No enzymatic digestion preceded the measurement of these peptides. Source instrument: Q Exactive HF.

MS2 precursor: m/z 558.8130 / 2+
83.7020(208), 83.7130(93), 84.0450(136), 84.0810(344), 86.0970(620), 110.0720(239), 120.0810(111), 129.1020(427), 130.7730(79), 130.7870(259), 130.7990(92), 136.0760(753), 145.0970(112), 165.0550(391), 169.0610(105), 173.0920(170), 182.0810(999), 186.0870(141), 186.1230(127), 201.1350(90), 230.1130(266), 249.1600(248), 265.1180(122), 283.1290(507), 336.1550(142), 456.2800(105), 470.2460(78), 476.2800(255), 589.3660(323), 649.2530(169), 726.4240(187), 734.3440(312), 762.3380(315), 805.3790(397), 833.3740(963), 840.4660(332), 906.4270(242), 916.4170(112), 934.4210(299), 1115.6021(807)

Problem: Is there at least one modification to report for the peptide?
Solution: No modification to report.

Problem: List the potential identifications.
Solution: {"IYNHITTRV": "near certain, 99%"}

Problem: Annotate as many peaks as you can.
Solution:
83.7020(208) [n/a], 83.7130(93) [n/a], 84.0450(136) [n/a], 84.0810(344) [n/a], 86.0970(620) [immonium L/I], 110.0720(239) [immonium H], 120.0810(111) [n/a], 129.1020(427) [n/a], 130.7730(79) [n/a], 130.7870(259) [n/a], 130.7990(92) [n/a], 136.0760(753) [immonium Y], 145.0970(112) [n/a], 165.0550(391) [n/a], 169.0610(105) [n/a], 173.0920(170) [n/a], 182.0810(999) [n/a], 186.0870(141) [n/a], 186.1230(127) [n/a], 201.1350(90) [n/a], 230.1130(266) [n/a], 249.1600(248) [a2], 265.1180(122) [n/a], 283.1290(507) [n/a], 336.1550(142) [n/a], 456.2800(105) [n/a], 470.2460(78) [n/a], 476.2800(255) [y4], 589.3660(323) [y5], 649.2530(169) [n/a], 726.4240(187) [y6], 734.3440(312) [n/a], 762.3380(315) [n/a], 805.3790(397) [n/a], 833.3740(963) [n/a], 840.4660(332) [y7], 906.4270(242) [n/a], 916.4170(112) [n/a], 934.4210(299) [n/a], 1115.6021(807) [n/a]

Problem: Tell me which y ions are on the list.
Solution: y4, y5, y6 and y7.

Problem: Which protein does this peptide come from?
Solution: Alpha-adducin (ADD1, P35611), residues 165 to 173.

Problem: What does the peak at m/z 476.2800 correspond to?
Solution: For m/z 476.2800, the assignment is y4: the last 4 residues (TTRV), charge 1+.